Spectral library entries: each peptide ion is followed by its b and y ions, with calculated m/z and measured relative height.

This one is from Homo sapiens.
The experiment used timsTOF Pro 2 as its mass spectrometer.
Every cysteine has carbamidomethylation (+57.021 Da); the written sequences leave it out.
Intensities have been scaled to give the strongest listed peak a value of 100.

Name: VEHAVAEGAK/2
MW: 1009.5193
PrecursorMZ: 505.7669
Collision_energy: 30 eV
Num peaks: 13
275.171 26 y3
366.177 89 b3
404.214 7 y4
437.214 39 b4
475.251 64 y5
536.283 27 b5
574.320 29 y6
607.320 33 b6
645.357 100 y7
736.362 6 b7
782.416 39 y8
793.384 6 b8
911.458 18 y9

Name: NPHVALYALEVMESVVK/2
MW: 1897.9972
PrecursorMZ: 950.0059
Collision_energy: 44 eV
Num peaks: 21
212.103 40 b2
246.181 46 y2
349.162 100 b3
432.282 29 y4
448.230 82 b4
519.267 61 b5
561.324 34 y5
632.352 67 b6
692.365 26 y6
791.433 20 y7
795.415 23 b7
866.452 39 b8
920.476 34 y8
979.536 29 b9
1033.560 10 y9
1104.597 35 y10
1108.579 14 b10
1207.647 16 b11
1267.660 31 y11
1380.744 7 y12
1451.781 16 y13

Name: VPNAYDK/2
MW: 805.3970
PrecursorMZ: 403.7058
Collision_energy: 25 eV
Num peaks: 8
262.140 24 y2
311.171 28 b3
382.208 26 b4
425.203 41 y3
496.240 68 y4
610.283 100 y5
660.299 28 b6
707.336 86 y6

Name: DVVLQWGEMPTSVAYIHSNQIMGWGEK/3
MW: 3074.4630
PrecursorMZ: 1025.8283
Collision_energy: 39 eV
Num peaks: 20
215.103 53 b2
314.171 79 b3
427.255 45 b4
519.256 74 y4
555.314 34 b5
576.278 81 y5
707.318 40 y6
741.393 22 b6
798.414 76 b7
817.393 21 y14²⁺
910.443 81 y16²⁺
927.457 47 b8
948.461 43 y8
1009.494 90 y18²⁺
1062.504 34 y9
1075.014 83 y19²⁺
1139.535 100 y20²⁺
1155.550 52 b10
1261.086 48 y22²⁺
1286.595 40 y11

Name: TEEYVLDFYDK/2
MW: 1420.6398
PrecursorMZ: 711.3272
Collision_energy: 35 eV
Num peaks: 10
231.098 100 b2
360.140 58 b3
523.203 27 b4
572.271 47 y4
622.272 28 b5
687.298 59 y5
800.383 35 y6
899.451 25 y7
1062.514 25 y8
1191.557 25 y9

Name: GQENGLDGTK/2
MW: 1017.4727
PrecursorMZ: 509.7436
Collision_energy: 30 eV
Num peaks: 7
305.182 74 y3
420.209 76 y4
533.293 11 y5
590.314 25 y6
704.357 47 y7
771.327 14 b8
833.400 100 y8

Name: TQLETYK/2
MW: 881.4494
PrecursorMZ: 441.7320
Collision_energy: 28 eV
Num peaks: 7
230.114 53 b2
310.176 18 y2
343.198 26 b3
411.224 41 y3
540.266 100 y4
653.350 95 y5
781.409 55 y6

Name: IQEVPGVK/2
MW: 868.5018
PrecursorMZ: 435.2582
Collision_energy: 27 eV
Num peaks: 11
242.150 3 b2
246.181 15 y2
303.203 7 y3
371.193 27 b3
400.255 100 y4
470.261 11 b4
499.324 15 y5
624.335 6 b6
628.366 23 y6
723.404 3 b7
756.425 27 y7